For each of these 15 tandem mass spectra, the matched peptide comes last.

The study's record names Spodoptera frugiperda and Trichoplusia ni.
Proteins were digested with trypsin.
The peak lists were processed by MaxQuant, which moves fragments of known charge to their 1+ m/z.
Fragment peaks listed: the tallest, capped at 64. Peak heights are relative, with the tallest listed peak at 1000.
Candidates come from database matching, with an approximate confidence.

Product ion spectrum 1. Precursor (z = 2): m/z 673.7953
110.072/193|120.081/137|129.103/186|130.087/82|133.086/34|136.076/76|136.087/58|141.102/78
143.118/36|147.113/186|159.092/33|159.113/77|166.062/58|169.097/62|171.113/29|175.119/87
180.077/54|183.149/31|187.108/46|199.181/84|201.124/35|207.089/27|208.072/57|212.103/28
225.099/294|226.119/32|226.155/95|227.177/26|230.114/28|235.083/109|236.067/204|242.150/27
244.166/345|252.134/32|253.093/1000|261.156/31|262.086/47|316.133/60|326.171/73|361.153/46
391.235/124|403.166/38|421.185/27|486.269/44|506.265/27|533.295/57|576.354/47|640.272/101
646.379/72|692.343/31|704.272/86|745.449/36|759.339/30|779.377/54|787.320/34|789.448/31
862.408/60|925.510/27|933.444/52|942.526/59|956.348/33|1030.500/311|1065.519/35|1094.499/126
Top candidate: DHPAM(+15.99)SWDFPK, high, 99%
Monoisotopic mass: 1345.5761 Da
Fragment matches: 110.072 imm(H), 120.081 imm(F), 129.103 y1-18, 130.087 y1-17, 141.102 int PA-28, 147.113 y1, 159.092 imm(W), 169.097 int PA, 225.099 a2, 226.155 y2-18, 235.083 b2-18, 244.166 y2, 253.093 b2, 316.133 int PAM(+15.99), 391.235 y3, 403.166 int PAM(+15.99)S, 421.185 b4, 506.265 y4, 692.343 y5, 704.272 int PAM(+15.99)SWD, 779.377 y6, 862.408 y7-64, 933.444 y8-64, 1030.500 y9-64, 1094.499 y9

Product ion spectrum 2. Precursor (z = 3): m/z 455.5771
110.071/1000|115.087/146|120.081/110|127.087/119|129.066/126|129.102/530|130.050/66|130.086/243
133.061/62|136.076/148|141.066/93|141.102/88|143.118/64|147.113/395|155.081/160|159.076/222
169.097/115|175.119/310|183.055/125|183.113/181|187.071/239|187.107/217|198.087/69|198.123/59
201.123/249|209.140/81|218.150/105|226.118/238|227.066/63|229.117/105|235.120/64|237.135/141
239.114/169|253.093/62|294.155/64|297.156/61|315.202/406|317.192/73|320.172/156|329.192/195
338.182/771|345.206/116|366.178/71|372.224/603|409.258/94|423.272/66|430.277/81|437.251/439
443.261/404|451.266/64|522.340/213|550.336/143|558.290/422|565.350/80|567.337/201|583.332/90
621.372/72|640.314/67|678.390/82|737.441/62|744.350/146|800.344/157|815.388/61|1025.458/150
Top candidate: VTHVIAGEDAGPAK, high, 99%
Monoisotopic mass: 1363.7096 Da
Fragment matches: 110.071 imm(H), 127.087 int GP-28, 129.066 int AG, 129.102 y1-18, 130.086 y1-17, 141.102 int PA-28, 147.113 y1, 155.081 int GP, 159.076 int GE-28, 169.097 int PA, 183.113 b2-18, 187.071 int GE, 201.123 b2, 209.140 int HV-28, 218.150 y2, 226.118 int AGP, 237.135 int HV, 239.114 int TH, 297.156 int AGPA, 315.202 y3, 320.172 b3-18, 338.182 b3, 372.224 y4, 409.258 a4, 437.251 b4, 443.261 y5, 451.266 int THVI, 522.340 a5, 550.336 b5, 558.290 y6, 621.372 b6, 678.390 b7, 744.350 y8, 815.388 y9

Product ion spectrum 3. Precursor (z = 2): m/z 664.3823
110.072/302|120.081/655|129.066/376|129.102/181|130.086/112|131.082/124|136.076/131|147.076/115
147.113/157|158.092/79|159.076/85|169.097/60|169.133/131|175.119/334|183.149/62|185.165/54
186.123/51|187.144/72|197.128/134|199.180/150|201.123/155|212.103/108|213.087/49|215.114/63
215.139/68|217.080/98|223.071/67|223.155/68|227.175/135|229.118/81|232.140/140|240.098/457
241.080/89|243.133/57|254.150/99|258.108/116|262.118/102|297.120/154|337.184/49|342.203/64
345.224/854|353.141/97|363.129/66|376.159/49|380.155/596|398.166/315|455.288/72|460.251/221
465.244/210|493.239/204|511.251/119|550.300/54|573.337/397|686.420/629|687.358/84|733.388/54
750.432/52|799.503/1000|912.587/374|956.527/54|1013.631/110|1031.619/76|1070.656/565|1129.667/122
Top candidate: EQGTILILDIGR, high, 99%
Monoisotopic mass: 1326.7507 Da
Fragment matches: 131.082 int GT-28, 158.092 y1-17, 159.076 int GT, 175.119 y1, 187.144 int TI-28, 197.128 int TI-18, 199.180 int IL-28, 201.123 int LD-28, 215.114 y2-17, 215.139 int TI, 227.175 int IL, 229.118 int LD, 232.140 y2, 240.098 b2-18, 241.080 b2-17, 258.108 b2, 297.120 b3-18, 342.203 int ILD, 345.224 y3, 398.166 b4-18, 455.288 int LILD, 460.251 y4, 511.251 b5-18, 573.337 y5, 686.420 y6, 799.503 y7, 912.587 y8, 1013.631 y9, 1070.656 y10

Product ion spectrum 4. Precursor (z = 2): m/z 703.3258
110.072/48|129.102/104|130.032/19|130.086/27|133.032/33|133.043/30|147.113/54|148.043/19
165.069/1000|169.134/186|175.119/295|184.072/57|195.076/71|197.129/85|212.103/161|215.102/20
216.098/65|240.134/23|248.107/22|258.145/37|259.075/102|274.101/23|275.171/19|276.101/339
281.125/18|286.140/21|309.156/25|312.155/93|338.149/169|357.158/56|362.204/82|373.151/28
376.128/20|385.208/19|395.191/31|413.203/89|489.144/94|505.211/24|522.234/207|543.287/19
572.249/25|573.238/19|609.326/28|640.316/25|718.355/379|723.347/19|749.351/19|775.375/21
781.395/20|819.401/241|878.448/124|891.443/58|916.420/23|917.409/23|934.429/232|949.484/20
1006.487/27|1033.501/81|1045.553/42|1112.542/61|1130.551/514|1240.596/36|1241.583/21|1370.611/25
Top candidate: M(+15.99)QPVDTPVC(+57.02)SQK, high, 99%
Monoisotopic mass: 1404.6377 Da
Fragment matches: 129.102 y1-18, 130.086 y1-17, 133.043 imm(C(cam)), 147.113 y1, 169.134 int PV-28, 197.129 int PV, 212.103 b2-64, 215.102 int VD, 216.098 int SQ, 248.107 a2, 258.145 y2-17, 259.075 b2-17, 275.171 y2, 276.101 b2, 309.156 b3-64, 312.155 int PVD, 357.158 int PVC(+57.02), 362.204 y3, 373.151 b3, 376.128 int C(+57.02)SQ, 413.203 int PVDT, 505.211 y4-17, 522.234 y4, 572.249 int PVC(+57.02)SQ, 609.326 int PVDTPV, 718.355 y6, 819.401 y7, 916.420 y8-18, 917.409 y8-17, 934.429 y8, 1033.501 y9, 1112.542 y10-18, 1130.551 y10, 1240.596 y11-18, 1241.583 y11-17

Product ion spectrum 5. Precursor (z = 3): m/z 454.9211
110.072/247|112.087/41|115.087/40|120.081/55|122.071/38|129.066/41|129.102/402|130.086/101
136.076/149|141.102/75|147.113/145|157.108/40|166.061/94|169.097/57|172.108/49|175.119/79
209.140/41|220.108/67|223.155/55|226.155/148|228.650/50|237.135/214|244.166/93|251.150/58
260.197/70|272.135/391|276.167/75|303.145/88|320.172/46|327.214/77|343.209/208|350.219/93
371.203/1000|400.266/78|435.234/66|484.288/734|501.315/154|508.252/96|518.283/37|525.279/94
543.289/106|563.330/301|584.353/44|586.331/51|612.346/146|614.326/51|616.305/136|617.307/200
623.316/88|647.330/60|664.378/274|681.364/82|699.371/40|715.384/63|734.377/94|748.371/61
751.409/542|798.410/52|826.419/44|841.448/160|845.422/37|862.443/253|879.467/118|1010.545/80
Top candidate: RDVIQSTYRPK, high, 99%
Monoisotopic mass: 1361.7415 Da
Fragment matches: 112.087 imm(R-17), 129.102 y1-18, 130.086 y1-17, 136.076 imm(Y), 147.113 y1, 226.155 y2-18, 244.166 y2, 272.135 b2, 320.172 int YR, 343.209 a3, 371.203 b3, 400.266 y3, 484.288 b4, 508.252 int STYR, 563.330 y4, 584.353 a5, 612.346 b5, 664.378 y5, 681.364 b6-18, 734.377 y6-17, 751.409 y6, 862.443 y7-17, 879.467 y7

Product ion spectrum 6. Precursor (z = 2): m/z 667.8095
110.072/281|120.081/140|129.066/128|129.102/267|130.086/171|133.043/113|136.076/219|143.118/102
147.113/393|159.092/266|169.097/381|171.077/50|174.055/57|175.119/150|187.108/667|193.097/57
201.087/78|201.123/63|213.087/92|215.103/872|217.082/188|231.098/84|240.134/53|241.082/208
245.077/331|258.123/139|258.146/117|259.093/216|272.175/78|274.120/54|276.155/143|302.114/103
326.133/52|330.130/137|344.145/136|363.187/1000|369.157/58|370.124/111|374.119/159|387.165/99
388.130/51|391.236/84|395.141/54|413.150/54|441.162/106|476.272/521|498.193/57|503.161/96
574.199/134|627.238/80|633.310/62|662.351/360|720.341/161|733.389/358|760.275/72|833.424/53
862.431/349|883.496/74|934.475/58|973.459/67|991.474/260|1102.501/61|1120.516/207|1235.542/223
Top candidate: VDEEEAWISEK, high, 99%
Monoisotopic mass: 1333.6038 Da
Fragment matches: 129.102 y1-18, 130.086 y1-17, 147.113 y1, 159.092 imm(W), 187.108 a2, 201.087 int EA, 201.123 int IS, 215.103 b2, 217.082 int SE, 231.098 int EE-28, 241.082 int EE-18, 245.077 int DE, 258.123 int AW, 258.146 y2-18, 259.093 int EE, 276.155 y2, 326.133 b3-18, 330.130 int EEA, 344.145 b3, 363.187 y3, 369.157 int EAW-18, 374.119 int DEE, 387.165 int EAW, 476.272 y4, 503.161 int DEEE, 662.351 y5, 733.389 y6, 862.431 y7, 973.459 y8-18, 991.474 y8, 1102.501 y9-18, 1120.516 y9, 1235.542 y10

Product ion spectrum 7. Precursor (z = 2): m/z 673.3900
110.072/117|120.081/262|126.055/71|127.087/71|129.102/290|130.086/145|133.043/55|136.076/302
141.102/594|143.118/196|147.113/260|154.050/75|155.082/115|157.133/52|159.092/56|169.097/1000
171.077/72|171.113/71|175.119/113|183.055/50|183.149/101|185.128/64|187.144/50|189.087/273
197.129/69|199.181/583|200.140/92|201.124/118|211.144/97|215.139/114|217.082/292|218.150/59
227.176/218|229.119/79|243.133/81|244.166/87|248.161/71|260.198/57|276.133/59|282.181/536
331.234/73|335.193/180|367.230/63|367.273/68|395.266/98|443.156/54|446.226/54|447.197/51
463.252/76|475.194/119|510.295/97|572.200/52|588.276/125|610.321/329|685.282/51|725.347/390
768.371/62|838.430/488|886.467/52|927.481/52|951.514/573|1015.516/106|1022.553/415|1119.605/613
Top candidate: ILPALLDFQSTK, high, 99%
Monoisotopic mass: 1344.7653 Da
Fragment matches: 120.081 imm(F), 129.102 y1-18, 130.086 y1-17, 141.102 int PA-28, 147.113 y1, 157.133 int AL-28, 169.097 int PA, 171.077 int ST-18, 183.149 int LP-28, 185.128 int AL, 189.087 int ST, 199.181 a2, 201.124 int LD-28, 211.144 int LP, 227.176 b2, 229.119 int LD, 248.161 y2, 276.133 int FQ, 282.181 int LPA, 335.193 y3, 367.273 a4, 395.266 b4, 446.226 y4-17, 463.252 y4, 510.295 int PALLD, 610.321 y5, 725.347 y6, 838.430 y7, 951.514 y8, 1022.553 y9, 1119.605 y10

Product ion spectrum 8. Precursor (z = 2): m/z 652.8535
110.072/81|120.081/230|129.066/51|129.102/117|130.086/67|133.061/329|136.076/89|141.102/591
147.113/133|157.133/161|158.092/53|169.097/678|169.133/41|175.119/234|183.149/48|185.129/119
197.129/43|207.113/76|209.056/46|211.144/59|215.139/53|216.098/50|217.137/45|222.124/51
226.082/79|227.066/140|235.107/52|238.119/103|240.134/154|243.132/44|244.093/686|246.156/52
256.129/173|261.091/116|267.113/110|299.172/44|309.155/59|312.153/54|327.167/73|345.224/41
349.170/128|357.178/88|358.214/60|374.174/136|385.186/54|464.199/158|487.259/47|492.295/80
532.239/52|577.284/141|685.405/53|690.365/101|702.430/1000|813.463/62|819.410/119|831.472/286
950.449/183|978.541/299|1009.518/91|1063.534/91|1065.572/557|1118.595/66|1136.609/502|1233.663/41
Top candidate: APASFEPLFVAR, high, 99%
Monoisotopic mass: 1303.6925 Da
Fragment matches: 120.081 imm(F), 141.102 a2, 158.092 y1-17, 169.097 b2, 175.119 y1, 183.149 int PL-28, 207.113 int SF-28, 211.144 int PL, 222.124 b3-18, 235.107 int SF, 238.119 int PAS-18, 240.134 b3, 246.156 y2, 256.129 int PAS, 299.172 a4, 309.155 b4-18, 327.167 b4, 345.224 y3, 358.214 int PLF, 487.259 int FEPL, 492.295 y4, 532.239 int PASFE, 685.405 y6-17, 702.430 y6, 813.463 y7-18, 831.472 y7, 978.541 y8, 1065.572 y9, 1118.595 y10-18, 1136.609 y10, 1233.663 y11

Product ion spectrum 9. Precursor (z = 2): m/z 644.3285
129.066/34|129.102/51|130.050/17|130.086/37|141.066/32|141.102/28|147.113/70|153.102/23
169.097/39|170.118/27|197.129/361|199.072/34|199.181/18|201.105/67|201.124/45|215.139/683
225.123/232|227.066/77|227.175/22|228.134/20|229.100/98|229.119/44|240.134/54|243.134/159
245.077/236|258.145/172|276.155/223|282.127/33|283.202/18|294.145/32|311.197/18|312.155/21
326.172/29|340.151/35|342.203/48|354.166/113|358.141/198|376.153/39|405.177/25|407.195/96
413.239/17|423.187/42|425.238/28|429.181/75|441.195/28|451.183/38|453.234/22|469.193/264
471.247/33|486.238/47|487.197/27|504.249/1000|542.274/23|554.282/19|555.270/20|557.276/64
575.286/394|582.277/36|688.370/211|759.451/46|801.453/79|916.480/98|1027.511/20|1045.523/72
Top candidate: ELEDLLAPMEK, high, 99%
Monoisotopic mass: 1286.6428 Da
Fragment matches: 129.102 y1-18, 130.086 y1-17, 141.102 int AP-28, 147.113 y1, 169.097 int AP, 199.181 int LL-28, 201.105 int PM-28, 201.124 int DL-28, 215.139 a2, 225.123 b2-18, 227.066 int ED-18, 227.175 int LL, 229.100 int PM, 229.119 int DL, 243.134 b2, 245.077 int ED, 258.145 y2-18, 276.155 y2, 342.203 int DLL, 354.166 b3-18, 358.141 int PME, 407.195 y3, 413.239 int DLLA, 429.181 int APME, 469.193 b4-18, 471.247 int LEDL, 486.238 y4-18, 504.249 y4, 557.276 y5-18, 575.286 y5, 582.277 b5-18, 688.370 y6, 801.453 y7, 916.480 y8, 1027.511 y9-18, 1045.523 y9

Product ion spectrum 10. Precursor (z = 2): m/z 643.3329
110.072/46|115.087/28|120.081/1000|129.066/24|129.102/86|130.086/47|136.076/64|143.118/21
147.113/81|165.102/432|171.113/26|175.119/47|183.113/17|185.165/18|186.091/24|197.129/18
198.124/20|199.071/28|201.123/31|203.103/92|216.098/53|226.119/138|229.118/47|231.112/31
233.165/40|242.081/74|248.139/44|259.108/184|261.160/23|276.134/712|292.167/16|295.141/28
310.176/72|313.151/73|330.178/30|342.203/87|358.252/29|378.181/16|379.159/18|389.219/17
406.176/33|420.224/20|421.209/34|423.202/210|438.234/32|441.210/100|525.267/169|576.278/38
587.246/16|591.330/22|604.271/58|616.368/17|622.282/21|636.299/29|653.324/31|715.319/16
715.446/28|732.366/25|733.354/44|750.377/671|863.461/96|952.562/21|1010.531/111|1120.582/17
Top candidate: FQFLPQSQYK, high, 99%
Monoisotopic mass: 1284.6503 Da
Fragment matches: 120.081 imm(F), 129.102 y1-18, 130.086 y1-17, 136.076 imm(Y), 147.113 y1, 198.124 int PQ-28, 216.098 int QS, 226.119 int PQ, 233.165 int FL-28, 248.139 a2, 259.108 b2-17, 261.160 int FL, 276.134 b2, 292.167 y2-18, 295.141 int PQS-18, 310.176 y2, 313.151 int PQS, 379.159 int SQY, 389.219 int QFL, 406.176 b3-17, 420.224 y3-18, 421.209 y3-17, 423.202 b3, 438.234 y3, 441.210 int PQSQ, 525.267 y4, 604.271 int PQSQY, 636.299 y5-17, 653.324 y5, 732.366 y6-18, 733.354 y6-17, 750.377 y6, 863.461 y7, 1010.531 y8, 1120.582 y9-18

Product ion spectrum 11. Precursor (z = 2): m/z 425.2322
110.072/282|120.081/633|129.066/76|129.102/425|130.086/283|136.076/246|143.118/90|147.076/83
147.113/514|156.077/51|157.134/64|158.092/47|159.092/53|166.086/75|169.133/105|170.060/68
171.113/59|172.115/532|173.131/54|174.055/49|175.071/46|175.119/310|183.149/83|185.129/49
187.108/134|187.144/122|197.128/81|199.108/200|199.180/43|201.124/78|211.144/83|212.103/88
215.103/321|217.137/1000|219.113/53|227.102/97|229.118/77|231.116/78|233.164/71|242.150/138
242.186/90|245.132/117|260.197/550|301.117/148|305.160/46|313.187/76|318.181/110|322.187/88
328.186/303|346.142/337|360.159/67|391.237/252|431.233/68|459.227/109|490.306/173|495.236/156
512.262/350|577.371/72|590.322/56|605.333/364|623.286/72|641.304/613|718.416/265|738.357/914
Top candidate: MLDVMLK, high, 99%
Monoisotopic mass: 848.4500 Da
Fragment matches: 129.102 y1-18, 130.086 y1-17, 147.113 y1, 217.137 a2, 242.186 y2-18, 245.132 b2, 260.197 y2, 328.186 int LDV, 346.142 int DVM, 360.159 b3, 391.237 y3, 431.233 a4, 459.227 b4, 490.306 y4, 605.333 y5, 718.416 y6

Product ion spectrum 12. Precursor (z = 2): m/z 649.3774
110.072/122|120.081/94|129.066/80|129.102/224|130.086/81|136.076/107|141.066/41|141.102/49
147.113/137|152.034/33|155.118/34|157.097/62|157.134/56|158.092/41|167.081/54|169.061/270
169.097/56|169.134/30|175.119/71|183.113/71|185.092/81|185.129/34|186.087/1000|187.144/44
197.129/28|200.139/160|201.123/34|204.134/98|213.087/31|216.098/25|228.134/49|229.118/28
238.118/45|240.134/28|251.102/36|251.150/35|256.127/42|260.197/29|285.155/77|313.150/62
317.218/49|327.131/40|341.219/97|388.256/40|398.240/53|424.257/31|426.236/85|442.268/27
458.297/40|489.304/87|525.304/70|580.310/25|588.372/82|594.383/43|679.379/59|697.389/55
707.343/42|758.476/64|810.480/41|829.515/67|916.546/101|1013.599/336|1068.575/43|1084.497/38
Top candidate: GQVPSAGIVTAIGK, high, 99%
Monoisotopic mass: 1296.7402 Da
Fragment matches: 129.066 int AG, 129.102 y1-18, 130.086 y1-17, 147.113 y1, 157.097 int PS-28, 157.134 int AI-28, 158.092 a2, 167.081 int PS-18, 169.061 b2-17, 169.134 int VP-28, 183.113 int VT-18, 185.092 int PS, 185.129 int AI, 186.087 b2, 197.129 int VP, 200.139 int QV-28, 201.123 int VT, 204.134 y2, 216.098 int SAG, 228.134 int QV, 238.118 int PSA-18, 256.127 int PSA, 285.155 b3, 313.150 int PSAG, 317.218 y3, 341.219 int AGIV, 388.256 y4, 426.236 int PSAGI, 489.304 y5, 525.304 int PSAGIV, 588.372 y6, 758.476 y8, 829.515 y9, 916.546 y10, 1013.599 y11

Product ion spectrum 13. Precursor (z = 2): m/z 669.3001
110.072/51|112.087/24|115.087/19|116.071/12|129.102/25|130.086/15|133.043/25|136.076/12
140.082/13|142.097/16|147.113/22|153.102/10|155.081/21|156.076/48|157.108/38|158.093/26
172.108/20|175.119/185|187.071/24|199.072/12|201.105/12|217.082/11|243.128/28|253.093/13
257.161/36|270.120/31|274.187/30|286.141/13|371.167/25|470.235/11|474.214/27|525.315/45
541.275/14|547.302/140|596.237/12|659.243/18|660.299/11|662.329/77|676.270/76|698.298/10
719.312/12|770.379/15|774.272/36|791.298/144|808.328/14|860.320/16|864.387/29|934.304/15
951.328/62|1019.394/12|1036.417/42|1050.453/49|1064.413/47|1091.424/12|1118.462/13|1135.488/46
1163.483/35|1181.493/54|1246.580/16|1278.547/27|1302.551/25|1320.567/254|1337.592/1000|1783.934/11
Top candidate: RMGESDDC(+57.02)IVR, high, 99%
Monoisotopic mass: 1336.5864 Da
Fragment matches: 112.087 imm(R-17), 133.043 imm(C(cam)), 157.108 y1-18, 158.093 y1-17, 175.119 y1, 257.161 y2-17, 274.187 y2, 474.214 b4, 547.302 y4, 659.243 b6-17, 660.299 parent-18^2+, 662.329 y5, 676.270 b6, 774.272 b7-17, 791.298 b7, 864.387 y7, 934.304 b8-17, 951.328 b8, 1036.417 a9, 1050.453 y9, 1064.413 b9, 1135.488 a10, 1163.483 b10, 1181.493 y10, 1337.592 parent

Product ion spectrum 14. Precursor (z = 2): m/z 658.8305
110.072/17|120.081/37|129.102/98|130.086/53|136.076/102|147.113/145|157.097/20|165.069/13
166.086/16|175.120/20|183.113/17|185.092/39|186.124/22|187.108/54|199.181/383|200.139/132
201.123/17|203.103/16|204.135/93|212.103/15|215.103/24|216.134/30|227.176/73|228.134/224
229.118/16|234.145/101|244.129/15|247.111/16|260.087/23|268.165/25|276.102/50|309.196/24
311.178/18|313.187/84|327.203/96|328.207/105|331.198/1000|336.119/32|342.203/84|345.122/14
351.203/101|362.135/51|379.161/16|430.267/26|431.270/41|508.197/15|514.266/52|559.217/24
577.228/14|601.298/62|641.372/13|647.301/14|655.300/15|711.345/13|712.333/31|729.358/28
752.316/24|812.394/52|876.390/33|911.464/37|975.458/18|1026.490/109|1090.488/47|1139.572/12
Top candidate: IIDVM(+15.99)QSYFGK, high, 99%
Monoisotopic mass: 1315.6482 Da
Fragment matches: 120.081 imm(F), 129.102 y1-18, 130.086 y1-17, 136.076 imm(Y), 147.113 y1, 186.124 y2-18, 187.108 y2-17, 199.181 a2, 204.135 y2, 227.176 b2, 342.203 b3, 351.203 y3, 362.135 int DVM(+15.99), 379.161 int QSY, 514.266 y4, 601.298 y5, 711.345 y6-18, 712.333 y6-17, 729.358 y6, 812.394 y7-64, 876.390 y7, 911.464 y8-64, 975.458 y8, 1026.490 y9-64, 1090.488 y9, 1139.572 y10-64

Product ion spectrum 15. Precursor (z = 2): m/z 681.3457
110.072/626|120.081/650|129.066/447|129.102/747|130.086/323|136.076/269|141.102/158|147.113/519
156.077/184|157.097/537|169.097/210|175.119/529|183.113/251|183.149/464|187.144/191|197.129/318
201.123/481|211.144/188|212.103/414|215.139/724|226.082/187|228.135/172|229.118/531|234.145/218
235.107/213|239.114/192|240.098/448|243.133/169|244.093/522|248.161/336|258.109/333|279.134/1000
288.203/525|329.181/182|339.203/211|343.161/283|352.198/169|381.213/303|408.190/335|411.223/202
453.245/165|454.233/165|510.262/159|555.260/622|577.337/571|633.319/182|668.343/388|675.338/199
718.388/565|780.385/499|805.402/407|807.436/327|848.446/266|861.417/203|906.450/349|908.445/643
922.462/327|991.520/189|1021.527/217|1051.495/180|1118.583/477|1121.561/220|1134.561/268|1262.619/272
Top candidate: VGADLTHIFC(+57.02)TK, high, 99%
Monoisotopic mass: 1360.6809 Da
Fragment matches: 110.072 imm(H), 120.081 imm(F), 129.102 a2, 130.086 y1-17, 147.113 y1, 157.097 b2, 228.135 b3, 244.093 int GAD, 248.161 y2, 343.161 b4, 352.198 int LTH, 408.190 y3, 555.260 y4, 668.343 y5, 805.402 y6, 807.436 b8, 906.450 y7, 1134.561 y9, 1262.619 y11